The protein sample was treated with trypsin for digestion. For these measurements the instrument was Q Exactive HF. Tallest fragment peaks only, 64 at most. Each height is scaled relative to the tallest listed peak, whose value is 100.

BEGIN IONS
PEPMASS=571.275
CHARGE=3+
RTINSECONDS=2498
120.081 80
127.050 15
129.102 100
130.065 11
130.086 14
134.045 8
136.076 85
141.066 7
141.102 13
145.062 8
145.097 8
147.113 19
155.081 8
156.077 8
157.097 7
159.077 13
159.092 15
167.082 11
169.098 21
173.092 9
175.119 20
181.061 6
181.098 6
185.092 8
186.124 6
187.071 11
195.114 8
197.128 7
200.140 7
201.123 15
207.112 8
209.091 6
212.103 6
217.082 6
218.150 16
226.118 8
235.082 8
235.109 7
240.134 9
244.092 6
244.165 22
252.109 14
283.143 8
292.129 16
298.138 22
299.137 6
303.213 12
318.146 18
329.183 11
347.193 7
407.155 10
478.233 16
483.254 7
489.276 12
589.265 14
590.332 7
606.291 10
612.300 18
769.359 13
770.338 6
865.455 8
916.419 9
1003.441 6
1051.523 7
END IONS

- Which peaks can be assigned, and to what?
  147.113 = y_1, 218.150 = y_2, 347.193 = y_3, 478.233 = y_4, 606.291 = y_5, 769.359 = y_6, 916.419 = y_7, 187.071 = b_2, 483.254 = b_5, 612.300 = b_6, 129.102 = y_1-18, 130.086 = y_1-17, 200.140 = y_2-18, 201.123 = y_2-17, 329.183 = y_3-18, 589.265 = y_5-17, 298.138 = b_3-17, 159.077 = a_2, 141.102 = internal PA-28, 157.097 = internal PS-28, 167.082 = internal PS-18, 169.098 = internal PA, 185.092 = internal PS, 207.112 = internal SF-28, 235.109 = internal SF, 292.129 = internal YQ, 120.081 = imm(F), 136.076 = imm(Y)

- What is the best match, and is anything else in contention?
  1. GEKPAEPSFYQMEAK [90%]

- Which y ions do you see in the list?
  y1, y2, y3, y4, y5, y6 and y7.

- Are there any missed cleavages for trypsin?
  None were missed.

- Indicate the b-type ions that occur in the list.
  b2, b5 and b6.